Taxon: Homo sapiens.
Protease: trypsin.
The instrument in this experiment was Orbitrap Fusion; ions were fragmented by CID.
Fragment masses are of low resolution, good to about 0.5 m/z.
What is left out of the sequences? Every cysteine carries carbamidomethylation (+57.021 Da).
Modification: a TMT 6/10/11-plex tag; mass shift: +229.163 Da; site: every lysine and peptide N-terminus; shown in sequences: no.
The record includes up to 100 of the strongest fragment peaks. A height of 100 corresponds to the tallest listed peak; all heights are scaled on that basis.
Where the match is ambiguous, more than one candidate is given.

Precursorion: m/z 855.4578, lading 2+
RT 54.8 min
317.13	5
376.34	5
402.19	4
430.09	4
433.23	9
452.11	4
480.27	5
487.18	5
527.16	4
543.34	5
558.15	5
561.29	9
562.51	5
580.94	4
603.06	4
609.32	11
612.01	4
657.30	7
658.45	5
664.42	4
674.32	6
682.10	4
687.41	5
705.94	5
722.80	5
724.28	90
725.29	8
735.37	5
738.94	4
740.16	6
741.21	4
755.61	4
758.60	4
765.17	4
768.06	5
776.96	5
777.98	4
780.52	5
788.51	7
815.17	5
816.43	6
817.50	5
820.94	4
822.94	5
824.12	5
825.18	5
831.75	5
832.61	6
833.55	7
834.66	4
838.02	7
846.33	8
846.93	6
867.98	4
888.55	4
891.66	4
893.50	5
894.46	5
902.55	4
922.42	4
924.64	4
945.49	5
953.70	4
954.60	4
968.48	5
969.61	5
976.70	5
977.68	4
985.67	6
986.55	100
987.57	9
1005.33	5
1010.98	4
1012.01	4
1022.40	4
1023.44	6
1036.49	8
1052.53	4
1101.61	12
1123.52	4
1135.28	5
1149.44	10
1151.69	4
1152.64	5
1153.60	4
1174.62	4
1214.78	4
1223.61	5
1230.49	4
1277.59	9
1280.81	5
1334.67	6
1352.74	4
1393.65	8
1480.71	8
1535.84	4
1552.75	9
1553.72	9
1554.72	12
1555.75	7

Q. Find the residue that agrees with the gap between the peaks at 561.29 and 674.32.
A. Observed 113.03, residue mass 113.08, matched to leucine or isoleucine (L/I).

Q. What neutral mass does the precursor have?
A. Take the m/z, subtract 1.00728, multiply what remains by 2, and you get 1708.901 Da.

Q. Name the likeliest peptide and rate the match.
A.
* SYEDPTNIQGK (confident)

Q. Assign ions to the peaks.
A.
- 317.13: b1
- 376.34: y1
- 433.23: y2
- 480.27: b2
- 543.34: y3-H2O
- 561.29: y3
- 609.32: b3
- 674.32: y4
- 724.28: b4
- 725.29: b4 iso1
- 788.51: y5
- 922.42: b6
- 986.55: y7
- 987.57: y7 iso1
- 1036.49: b7
- 1101.61: y8
- 1149.44: b8
- 1277.59: b9
- 1334.67: b10
- 1393.65: y10

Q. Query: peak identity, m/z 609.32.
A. m/z 609.32 is identified as b3, representing the first 3 residues (SYE), charge 1+.

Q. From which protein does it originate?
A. Spectrin alpha chain, erythrocytic 1 (SPTA1, P02549), residues 80 to 90.

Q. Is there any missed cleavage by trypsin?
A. The peptide contains none.

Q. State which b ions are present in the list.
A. b1, b2, b3, b4, b6, b7, b8, b9 and b10.